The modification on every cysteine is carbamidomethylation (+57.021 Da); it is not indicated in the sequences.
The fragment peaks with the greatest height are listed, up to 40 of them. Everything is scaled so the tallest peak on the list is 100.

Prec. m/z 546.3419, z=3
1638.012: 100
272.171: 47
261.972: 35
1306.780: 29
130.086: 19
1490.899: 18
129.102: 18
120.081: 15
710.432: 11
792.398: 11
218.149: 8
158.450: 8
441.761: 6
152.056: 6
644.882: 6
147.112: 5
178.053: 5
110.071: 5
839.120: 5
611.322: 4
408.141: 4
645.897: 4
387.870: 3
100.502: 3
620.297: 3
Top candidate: ELRRVVEPLITLAK
Probability: 0.90
Alternatives: none close
Formula: C74H133N21O20; Calculated monoisotopic mass: 1636.0036 Da; Precursor mass error: +0.2 ppm; Share of listed intensity explained: 32%; Bond coverage: 4 of 13; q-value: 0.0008; From protein: Large ribosomal subunit protein bL17 (rplQ, P0AG46); Protein positions: 43-56; Order not shown by the fragments: E1-E7, P8-T11
Peak assignments: 129.10 -> y1-H2O; 130.09 -> y1-NH3; 147.11 -> y1; 218.15 -> y2; 441.76 -> b7++; 644.88 -> b11-H2O++; 710.43 -> b12++; 1306.78 -> b11; 1490.90 -> b13

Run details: Organism of origin: Escherichia coli. The study asks which proteins localize E. coli mRNAs to the cell poles. Polar transcripts tagged with MS2 binding sites, or an untagged binding-site control, were expressed in a minicell-producing strain. Proteins bound to MS2-GFP were pulled down from purified minicells with anti-GFP and identified by LC-MS/MS. Conditions of this sample: strain: chi1488 (minicell-producing); material: minicells (cell poles); extract: anti-GFP pull-down of MS2-GFP-bound RNA, on-bead tryptic digest. Digestion enzyme: trypsin. Mass spectrometer used: Q Exactive Plus. Processing: isotope clusters collapsed and converted to charge 1; other peaks left as measured.